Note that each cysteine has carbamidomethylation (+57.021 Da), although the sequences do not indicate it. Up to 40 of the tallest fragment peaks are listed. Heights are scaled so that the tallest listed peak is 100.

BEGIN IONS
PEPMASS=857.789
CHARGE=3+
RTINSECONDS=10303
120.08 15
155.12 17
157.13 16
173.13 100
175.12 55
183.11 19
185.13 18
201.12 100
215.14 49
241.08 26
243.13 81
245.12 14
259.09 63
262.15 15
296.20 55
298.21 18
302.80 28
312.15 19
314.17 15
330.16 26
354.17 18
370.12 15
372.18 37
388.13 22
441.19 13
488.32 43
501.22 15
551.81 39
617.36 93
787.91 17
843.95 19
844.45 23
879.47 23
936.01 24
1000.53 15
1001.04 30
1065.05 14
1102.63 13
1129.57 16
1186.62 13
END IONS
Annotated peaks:
| m/z | ion |
|---|---|
| 157.13 | internal LA-CO |
| 173.13 | a2 |
| 175.12 | y1 |
| 183.11 | b2-H2O |
| 185.13 | internal LA |
| 201.12 | b2 |
| 215.14 | internal LE-CO |
| 241.08 | internal EE-H2O |
| 243.13 | internal LE |
| 245.12 | y2-NH3 |
| 259.09 | internal EE |
| 262.15 | y2 |
| 296.20 | b3-H2O |
| 298.21 | internal LAL |
| 312.15 | internal SLE-H2O |
| 314.17 | internal ELA |
| 330.16 | internal SLE |
| 354.17 | internal LEE-H2O |
| 370.12 | internal EEE-H2O |
| 372.18 | internal LEE |
| 388.13 | internal EEE |
| 488.32 | y4 |
| 501.22 | internal LEEE |
| 551.81 | y9 2+ |
| 617.36 | y5 |
| 843.95 | y14 2+ |
| 844.45 | y14 2+ isotope |
| 879.47 | y15 2+ |
| 936.01 | y16 2+ |
| 1000.53 | y17 2+ |
| 1001.04 | y17 2+ isotope |
| 1065.05 | y18 2+ |
| 1102.63 | y9 |
| 1129.57 | y19 2+ |
Best candidate: LSLEEELALLENDTRLDELLSR, near certain
PTMs: none
Formula: C110H187N29O41
Cleavages seen: 12 of 21
Taxon: Proteus mirabilis
Order taken from the database: L1-S2, L9-D13, T14-D17

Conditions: Species listed for the study: Candida albicans and Proteus mirabilis HI4320. Conditions of this sample: strain: HI4320; medium: KBM cell culture medium; treatment: none (unconditioned medium); time: 5 h. enzyme=trypsin. Which instrument? Q Exactive HF.